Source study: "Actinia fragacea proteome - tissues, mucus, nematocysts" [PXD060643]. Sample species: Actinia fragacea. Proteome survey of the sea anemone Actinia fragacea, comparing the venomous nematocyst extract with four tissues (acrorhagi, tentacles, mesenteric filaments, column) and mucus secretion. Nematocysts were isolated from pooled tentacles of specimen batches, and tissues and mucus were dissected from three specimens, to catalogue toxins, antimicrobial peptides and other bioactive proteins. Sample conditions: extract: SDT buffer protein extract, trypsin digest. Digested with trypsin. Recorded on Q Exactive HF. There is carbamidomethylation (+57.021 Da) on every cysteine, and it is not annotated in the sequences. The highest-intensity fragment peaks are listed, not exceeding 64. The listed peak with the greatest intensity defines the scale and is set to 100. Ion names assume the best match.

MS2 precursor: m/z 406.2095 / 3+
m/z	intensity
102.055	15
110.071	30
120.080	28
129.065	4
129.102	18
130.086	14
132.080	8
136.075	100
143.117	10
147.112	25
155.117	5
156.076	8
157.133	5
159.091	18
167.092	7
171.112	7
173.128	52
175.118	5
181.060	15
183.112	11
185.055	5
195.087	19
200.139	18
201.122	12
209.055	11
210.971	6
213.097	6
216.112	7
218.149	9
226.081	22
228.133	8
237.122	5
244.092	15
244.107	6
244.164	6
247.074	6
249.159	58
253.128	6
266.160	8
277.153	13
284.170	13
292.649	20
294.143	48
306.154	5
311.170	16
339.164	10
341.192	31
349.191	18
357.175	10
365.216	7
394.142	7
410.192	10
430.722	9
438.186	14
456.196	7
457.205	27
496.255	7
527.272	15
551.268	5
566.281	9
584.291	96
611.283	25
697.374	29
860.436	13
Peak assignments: 147.112: y1 +K, 284.170: y2 +H, 341.192: y3 +G, 527.272: y4 +W, 584.291: y5 +G, 292.649: y5^2+, 697.374: y6 +I, 349.191: y6^2+, 860.436: y7 +Y, 430.722: y7^2+, 244.092: b2 +EN, 357.175: b3 +I, 129.102: y1-18, 130.086: y1-17, 266.160: y2-18, 226.081: b2-18, 339.164: b3-18, 102.055: a1, 143.117: IG-28 internal, 167.092: GH-28 internal, 171.112: IG internal, 195.087: GH internal, 200.139: NI-28 internal, 216.112: GW-28 internal, 228.133: NI internal, 244.107: GW internal, 249.159: IY-28 internal, 277.153: IY internal, 438.186: GWGH internal, 110.071: imm(H), 136.075: imm(Y), 159.091: imm(W)
Best candidate: ENIYIGWGHK (prob. 0.99)
Chemical formula: C57H81N15O15
Theoretical neutral mass: 1215.6037 Da
Bond coverage: 8 of 9
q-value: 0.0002
Cleavage: one end was not made by the enzyme